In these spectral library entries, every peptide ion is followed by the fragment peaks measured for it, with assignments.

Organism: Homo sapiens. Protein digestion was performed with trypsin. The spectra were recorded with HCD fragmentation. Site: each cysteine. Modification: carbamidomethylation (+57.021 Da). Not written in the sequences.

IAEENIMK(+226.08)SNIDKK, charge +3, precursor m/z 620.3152
120.081 181
129.102 535 y1-H2O
147.113 301 y1
157.133 999 a2
173.092 175 internal-AE-CO
185.128 706 b2
200.139 159
201.087 283 internal-AE
241.082 112 internal-EE-H2O
244.093 144 internal-EN
259.092 106 internal-EE
275.207 516 y2
310.158 764
330.129 75 internal-AEE
355.124 204 internal-EEN-H2O
373.135 180 internal-EEN
390.234 239 y3
440.213 107
444.172 155 internal-AEEN
468.208 73
486.220 184 internal-MK(+226.08)
503.319 82 y4
529.261 87 a5
529.787 95 y7++
557.256 157 b5
595.308 243 y8++
617.361 155 y5
651.848 139 y9++
704.393 642 y6
708.869 233 y10++
773.390 217 y11++
829.407 196
837.912 278 y12++
873.431 538 y13++
915.404 90
1058.565 523 y7
1172.591 64
1189.606 718 y8
1302.690 129 y9
1416.733 77 y10
Probability: 90%